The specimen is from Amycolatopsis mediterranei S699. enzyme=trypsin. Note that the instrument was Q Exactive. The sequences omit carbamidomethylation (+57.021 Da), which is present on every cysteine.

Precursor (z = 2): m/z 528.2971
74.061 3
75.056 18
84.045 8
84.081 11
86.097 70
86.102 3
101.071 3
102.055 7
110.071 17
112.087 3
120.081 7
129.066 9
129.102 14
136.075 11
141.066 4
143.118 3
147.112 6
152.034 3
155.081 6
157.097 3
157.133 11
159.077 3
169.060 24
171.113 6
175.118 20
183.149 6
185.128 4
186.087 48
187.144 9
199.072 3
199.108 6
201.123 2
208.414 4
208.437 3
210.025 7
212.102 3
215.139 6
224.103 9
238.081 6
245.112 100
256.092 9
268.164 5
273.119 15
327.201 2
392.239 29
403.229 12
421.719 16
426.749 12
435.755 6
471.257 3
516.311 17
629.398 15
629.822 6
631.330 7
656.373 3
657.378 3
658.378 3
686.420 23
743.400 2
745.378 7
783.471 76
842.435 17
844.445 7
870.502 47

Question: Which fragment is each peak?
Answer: {"783.471": "y7+", "86.097": "Imm-L/I", "186.087": "b2+", "870.502": "y8+", "392.239": "y7++", "169.060": "b2-NH3+", "686.420": "y6+", "175.118": "y1+", "516.311": "y4+", "273.119": "b3+", "629.398": "y5+", "426.749": "y8-H2O++", "403.229": "y3+", "256.092": "b3-NH3+", "84.045": "Imm-E-H2O", "102.055": "Imm-E", "155.081": "internal-PG", "171.113": "internal-GL", "435.755": "y8++", "268.164": "internal-PGL", "143.118": "internal-GL-CO", "101.071": "Imm-Q", "112.087": "Imm-R-NH3"}

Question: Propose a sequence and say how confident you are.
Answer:
* GQSPGLLVER (high)